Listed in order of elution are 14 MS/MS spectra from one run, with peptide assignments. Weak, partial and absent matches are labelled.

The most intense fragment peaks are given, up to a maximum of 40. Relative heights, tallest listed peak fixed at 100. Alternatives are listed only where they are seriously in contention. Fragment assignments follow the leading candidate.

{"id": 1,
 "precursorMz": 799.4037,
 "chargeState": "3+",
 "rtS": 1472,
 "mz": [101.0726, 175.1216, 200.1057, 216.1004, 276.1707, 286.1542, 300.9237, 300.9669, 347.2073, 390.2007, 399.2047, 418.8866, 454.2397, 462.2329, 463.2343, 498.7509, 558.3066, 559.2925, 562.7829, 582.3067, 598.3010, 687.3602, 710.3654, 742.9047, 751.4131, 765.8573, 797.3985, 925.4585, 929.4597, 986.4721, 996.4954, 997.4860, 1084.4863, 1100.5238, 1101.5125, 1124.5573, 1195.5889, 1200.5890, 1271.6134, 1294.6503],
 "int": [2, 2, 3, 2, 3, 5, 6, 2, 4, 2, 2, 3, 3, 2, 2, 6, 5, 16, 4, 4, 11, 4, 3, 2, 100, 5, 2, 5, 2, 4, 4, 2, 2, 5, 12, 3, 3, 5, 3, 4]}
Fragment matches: no ion series assigned
Assignment: unassigned

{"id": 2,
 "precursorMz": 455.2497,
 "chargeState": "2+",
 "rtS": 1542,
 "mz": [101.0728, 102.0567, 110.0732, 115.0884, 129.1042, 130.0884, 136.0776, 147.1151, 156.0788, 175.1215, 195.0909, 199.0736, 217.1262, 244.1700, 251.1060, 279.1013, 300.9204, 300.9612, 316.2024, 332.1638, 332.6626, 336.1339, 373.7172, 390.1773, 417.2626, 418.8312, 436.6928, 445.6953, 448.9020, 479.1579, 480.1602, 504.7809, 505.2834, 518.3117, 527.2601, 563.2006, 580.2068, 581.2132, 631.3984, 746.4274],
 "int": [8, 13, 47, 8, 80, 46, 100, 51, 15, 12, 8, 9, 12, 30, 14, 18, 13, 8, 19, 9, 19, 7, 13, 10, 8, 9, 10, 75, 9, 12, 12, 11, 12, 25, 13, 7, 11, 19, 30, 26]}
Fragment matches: 136.0776 = imm(Y); 631.3984 = y5; 746.4274 = y6; 518.3117 = y4; 316.2024 = y5^2; 279.1013 = b2; 251.1060 = a2; 373.7172 = y6^2; 175.1215 = y1; 417.2626 = y3
Assignment: YDLTNKR [probable, 85%]; alternatively something else [outside chance, 15%]
Share of listed intensity explained: 31%; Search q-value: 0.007

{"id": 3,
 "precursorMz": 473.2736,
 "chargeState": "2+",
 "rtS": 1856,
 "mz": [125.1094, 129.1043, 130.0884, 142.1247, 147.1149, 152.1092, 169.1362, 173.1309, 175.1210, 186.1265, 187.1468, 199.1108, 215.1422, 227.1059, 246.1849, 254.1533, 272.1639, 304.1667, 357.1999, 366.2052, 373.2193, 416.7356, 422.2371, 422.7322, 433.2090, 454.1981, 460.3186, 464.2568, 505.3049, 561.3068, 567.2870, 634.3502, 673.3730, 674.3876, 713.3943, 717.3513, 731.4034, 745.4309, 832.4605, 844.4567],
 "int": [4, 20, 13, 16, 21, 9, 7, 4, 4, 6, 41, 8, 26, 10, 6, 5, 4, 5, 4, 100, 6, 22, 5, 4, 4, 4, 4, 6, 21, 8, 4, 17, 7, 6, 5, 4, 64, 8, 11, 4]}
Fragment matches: 366.2052 = y7^2; 731.4034 = y7; 187.1468 = a2; 215.1422 = b2; 505.3049 = y5; 147.1149 = y1; 129.1043 = y1-H2O; 634.3502 = y6; 130.0884 = y1-NH3; 832.4605 = y8; 227.1059 = int(PE); 199.1108 = int(TP); 254.1533 = int(GTL-H2O); 713.3943 = y7-H2O; 357.1999 = y7-H2O^2; 567.2870 = b6-H2O; 272.1639 = int(GTL)
Assignment: LTPESGTLK [probable, 90%]
Share of listed intensity explained: 71%; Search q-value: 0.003

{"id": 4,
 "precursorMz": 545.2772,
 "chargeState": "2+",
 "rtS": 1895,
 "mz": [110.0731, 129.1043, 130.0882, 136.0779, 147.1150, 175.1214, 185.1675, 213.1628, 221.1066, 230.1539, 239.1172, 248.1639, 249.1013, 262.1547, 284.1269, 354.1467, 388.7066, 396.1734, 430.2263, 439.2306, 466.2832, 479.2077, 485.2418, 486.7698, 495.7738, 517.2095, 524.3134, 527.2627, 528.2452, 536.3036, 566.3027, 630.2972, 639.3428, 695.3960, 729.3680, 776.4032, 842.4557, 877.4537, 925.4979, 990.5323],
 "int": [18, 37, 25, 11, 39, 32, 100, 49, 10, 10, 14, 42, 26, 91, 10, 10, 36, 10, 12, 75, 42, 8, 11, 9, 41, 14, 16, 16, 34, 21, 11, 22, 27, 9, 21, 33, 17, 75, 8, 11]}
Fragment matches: no ion series assigned
Assignment: unknown

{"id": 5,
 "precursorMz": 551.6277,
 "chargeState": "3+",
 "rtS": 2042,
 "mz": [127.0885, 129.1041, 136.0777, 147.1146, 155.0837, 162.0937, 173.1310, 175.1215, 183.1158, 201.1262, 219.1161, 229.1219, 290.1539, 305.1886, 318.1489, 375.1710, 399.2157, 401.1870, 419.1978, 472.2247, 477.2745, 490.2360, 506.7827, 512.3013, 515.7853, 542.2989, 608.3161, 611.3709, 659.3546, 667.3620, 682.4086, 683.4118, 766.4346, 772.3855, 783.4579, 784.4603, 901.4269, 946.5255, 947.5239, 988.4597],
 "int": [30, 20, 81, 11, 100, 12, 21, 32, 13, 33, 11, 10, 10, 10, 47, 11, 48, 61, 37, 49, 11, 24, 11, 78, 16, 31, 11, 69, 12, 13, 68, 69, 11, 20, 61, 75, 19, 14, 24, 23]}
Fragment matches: no ion series assigned
Assignment: none found

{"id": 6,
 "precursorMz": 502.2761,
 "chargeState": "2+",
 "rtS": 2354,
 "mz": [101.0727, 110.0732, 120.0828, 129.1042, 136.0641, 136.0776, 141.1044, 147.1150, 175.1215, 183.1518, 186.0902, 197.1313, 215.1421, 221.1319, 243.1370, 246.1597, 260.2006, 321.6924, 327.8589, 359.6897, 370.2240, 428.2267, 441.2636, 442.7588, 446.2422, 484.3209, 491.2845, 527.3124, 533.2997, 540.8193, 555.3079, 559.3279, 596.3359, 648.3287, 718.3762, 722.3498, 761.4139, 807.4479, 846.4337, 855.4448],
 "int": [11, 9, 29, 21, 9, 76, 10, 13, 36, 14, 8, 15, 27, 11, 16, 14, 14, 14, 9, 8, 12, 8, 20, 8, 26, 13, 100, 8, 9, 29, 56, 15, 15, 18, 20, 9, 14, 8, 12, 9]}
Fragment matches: 215.1421 = a2; 129.1042 = y1-H2O; 648.3287 = y6; 243.1370 = b2; 260.2006 = y2; 761.4139 = y7; 147.1150 = y1; 533.2997 = y5
Assignment: EIIDDGTLK [probable, 90%]
Share of listed intensity explained: 17%; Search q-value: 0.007

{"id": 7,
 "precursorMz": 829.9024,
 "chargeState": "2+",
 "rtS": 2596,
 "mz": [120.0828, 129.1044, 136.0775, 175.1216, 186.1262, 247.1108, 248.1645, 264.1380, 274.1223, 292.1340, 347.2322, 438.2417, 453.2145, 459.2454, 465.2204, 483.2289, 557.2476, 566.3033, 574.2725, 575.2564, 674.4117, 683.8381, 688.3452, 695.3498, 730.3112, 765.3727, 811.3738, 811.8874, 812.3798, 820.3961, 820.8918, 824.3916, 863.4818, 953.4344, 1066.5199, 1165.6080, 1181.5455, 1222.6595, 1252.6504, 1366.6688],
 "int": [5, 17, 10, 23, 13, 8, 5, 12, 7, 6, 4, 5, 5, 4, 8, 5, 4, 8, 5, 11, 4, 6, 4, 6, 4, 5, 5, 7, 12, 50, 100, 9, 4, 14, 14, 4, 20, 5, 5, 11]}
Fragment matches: no ion series assigned
Assignment: unknown

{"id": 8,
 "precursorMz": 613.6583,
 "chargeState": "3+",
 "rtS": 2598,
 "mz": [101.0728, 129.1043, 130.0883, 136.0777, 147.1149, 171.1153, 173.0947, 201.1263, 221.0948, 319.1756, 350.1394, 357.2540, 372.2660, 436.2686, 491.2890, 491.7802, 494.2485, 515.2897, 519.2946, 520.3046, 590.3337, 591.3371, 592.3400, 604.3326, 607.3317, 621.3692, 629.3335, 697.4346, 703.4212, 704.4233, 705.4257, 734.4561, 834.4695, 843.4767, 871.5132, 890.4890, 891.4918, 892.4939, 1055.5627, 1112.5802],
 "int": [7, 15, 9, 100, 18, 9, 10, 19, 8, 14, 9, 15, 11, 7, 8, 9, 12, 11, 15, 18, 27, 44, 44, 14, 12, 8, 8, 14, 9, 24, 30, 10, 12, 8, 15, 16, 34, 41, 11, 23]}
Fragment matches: no ion series assigned
Assignment: none found

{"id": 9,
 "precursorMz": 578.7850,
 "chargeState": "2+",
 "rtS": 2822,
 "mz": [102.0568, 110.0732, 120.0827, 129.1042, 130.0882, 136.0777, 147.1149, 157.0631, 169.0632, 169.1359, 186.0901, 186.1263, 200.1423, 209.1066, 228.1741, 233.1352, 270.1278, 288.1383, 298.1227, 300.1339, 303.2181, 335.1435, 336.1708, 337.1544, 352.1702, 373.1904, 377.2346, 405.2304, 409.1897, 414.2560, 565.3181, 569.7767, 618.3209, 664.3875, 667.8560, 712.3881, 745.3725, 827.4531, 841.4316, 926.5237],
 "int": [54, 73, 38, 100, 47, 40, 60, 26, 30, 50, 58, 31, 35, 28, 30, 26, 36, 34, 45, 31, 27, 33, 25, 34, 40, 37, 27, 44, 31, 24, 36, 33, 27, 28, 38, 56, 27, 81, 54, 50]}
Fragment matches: 129.1042 = y1-H2O; 147.1149 = y1; 712.3881 = y5; 841.4316 = y6; 102.0568 = a1; 130.0882 = y1-NH3; 298.1227 = b2-H2O; 120.0827 = imm(F); 565.3181 = y4; 288.1383 = a2; 569.7767 = precursor-H2O^2; 303.2181 = y2
Assignment: EWEFFDRK [probable, 95%]
Share of listed intensity explained: 36%; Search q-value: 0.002
Further peaks fit a co-eluting peptide: ANNVVDGHVYFQLTR (3+), giving 186.0901 = b2; 300.1339 = b3; 664.3875 = y5; 827.4531 = y6; 926.5237 = y7

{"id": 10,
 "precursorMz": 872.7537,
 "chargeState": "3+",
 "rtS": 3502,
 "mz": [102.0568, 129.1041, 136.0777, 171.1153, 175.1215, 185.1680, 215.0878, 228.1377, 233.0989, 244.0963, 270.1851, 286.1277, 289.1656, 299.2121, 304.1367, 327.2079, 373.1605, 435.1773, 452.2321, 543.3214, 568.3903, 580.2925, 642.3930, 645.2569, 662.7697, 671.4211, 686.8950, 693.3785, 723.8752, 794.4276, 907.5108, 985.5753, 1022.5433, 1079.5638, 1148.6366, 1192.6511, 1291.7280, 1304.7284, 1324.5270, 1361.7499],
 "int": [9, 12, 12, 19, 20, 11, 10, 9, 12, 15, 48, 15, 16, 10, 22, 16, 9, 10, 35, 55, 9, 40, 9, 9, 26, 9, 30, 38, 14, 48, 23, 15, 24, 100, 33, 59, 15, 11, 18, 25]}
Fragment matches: no ion series assigned
Assignment: none found

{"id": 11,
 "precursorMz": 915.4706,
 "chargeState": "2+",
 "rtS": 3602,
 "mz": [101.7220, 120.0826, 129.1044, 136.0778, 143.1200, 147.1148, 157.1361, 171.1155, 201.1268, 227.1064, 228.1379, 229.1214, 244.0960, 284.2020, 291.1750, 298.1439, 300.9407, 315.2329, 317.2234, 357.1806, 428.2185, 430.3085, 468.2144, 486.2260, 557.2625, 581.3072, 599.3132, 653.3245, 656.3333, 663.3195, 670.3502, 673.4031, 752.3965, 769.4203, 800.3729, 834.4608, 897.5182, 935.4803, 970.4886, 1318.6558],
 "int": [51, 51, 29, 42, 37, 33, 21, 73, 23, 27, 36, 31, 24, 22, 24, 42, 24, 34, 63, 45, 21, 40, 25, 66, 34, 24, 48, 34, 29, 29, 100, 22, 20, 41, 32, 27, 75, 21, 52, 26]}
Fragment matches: no ion series assigned
Assignment: none found

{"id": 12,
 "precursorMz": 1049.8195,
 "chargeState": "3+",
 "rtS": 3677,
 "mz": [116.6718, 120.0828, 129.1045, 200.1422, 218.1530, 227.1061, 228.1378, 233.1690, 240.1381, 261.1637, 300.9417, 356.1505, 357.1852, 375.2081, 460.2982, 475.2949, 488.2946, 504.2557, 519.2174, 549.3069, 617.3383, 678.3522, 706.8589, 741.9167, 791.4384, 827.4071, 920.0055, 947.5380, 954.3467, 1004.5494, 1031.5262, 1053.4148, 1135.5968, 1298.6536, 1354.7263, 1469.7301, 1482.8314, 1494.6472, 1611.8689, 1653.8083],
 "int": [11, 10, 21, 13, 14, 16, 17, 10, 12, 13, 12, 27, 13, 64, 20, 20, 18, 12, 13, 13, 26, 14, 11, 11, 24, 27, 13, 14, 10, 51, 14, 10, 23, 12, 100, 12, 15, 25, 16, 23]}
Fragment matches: no ion series assigned
Assignment: unassigned

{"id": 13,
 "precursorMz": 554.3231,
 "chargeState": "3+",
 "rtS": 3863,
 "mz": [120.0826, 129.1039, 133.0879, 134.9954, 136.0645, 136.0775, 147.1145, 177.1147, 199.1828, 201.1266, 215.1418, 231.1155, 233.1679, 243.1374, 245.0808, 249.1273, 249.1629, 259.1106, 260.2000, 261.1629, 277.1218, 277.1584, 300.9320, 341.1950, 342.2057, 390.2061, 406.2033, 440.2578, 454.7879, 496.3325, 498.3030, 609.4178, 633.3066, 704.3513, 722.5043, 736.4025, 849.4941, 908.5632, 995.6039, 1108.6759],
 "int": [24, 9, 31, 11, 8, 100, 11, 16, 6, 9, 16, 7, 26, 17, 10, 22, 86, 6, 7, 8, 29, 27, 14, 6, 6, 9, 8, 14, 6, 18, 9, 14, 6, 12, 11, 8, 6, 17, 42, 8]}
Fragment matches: no ion series assigned
Assignment: none found

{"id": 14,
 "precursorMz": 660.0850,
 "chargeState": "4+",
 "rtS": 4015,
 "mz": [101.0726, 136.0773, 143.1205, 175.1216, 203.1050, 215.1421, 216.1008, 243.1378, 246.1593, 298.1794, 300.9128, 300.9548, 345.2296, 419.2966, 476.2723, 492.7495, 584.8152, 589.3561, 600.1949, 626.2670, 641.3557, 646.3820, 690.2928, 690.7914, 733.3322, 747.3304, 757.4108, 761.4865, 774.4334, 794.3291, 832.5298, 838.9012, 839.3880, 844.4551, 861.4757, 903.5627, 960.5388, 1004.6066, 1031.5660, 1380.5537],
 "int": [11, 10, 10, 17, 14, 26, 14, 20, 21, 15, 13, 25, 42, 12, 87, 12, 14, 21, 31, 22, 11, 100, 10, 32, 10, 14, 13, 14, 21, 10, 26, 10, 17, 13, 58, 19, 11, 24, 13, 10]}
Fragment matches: no ion series assigned
Assignment: no reliable match

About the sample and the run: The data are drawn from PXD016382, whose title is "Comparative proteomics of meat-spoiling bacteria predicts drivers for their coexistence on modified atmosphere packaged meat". Digestion enzyme: trypsin. Mass spectrometer Q Exactive HF-X, fragmentation HCD.